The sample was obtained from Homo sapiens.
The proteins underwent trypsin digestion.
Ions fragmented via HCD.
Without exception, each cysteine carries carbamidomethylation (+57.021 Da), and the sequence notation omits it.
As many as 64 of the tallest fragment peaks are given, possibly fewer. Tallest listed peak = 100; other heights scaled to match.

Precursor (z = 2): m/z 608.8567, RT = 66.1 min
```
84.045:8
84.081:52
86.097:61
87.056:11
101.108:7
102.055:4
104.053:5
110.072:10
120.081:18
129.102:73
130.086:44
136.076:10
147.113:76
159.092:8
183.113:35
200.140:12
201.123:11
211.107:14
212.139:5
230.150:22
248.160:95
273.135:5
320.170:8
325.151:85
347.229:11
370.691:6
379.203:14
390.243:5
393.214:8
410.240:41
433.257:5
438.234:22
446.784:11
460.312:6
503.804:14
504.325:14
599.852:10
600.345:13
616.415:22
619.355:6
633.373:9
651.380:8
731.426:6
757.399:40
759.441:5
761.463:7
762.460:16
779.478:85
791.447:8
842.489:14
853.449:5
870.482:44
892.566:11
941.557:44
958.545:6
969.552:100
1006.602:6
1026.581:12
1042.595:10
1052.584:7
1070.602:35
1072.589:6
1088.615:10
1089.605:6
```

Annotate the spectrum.
147.113 y1+ +K; 248.160 y2+ +T; 347.229 y3+ +V; 460.312 y4+ +L; 616.415 y5+ +R; 779.478 y6+ +Y; 390.243 y6++; 892.566 y7+ +I; 446.784 y7++; 1006.602 y8+ +N; 503.804 y8++; 211.107 b2+ +[Gln->pyro-Glu]-QV; 325.151 b3+ +N; 438.234 b4+ +I; 757.399 b6+ +YR; 379.203 b6++; 870.482 b7+ +L; 969.552 b8+ +V; 1070.602 b9+ +T; 129.102 y1-H2O+; 130.086 y1-NH3+; 230.150 y2-H2O+; 761.463 y6-H2O+; 370.691 b6-NH3++; 853.449 b7-NH3+; 1052.584 b9-H2O+; 84.045 a1+; 183.113 a2+; 410.240 a4+; 842.489 a7+; 941.557 a8+; 599.852 prec-H2O++; 600.345 prec-NH3++; 201.123 int. VT; 320.170 int. YR; 433.257 int. IYR; 84.081 imm K-NH3; 86.097 imm L/I; 87.056 imm N; 101.108 imm K; 136.076 imm Y

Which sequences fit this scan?
[Gln->pyro-Glu]-QVNIYRLVTK
Reliability: 0.99
Competing matches: none close

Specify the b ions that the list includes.
b2, b3, b4, b6, b7, b8 and b9.

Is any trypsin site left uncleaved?
1 missed: after R6.

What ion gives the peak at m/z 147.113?
Identity of m/z 147.113: y1+ - the last residue (K), charge 1+.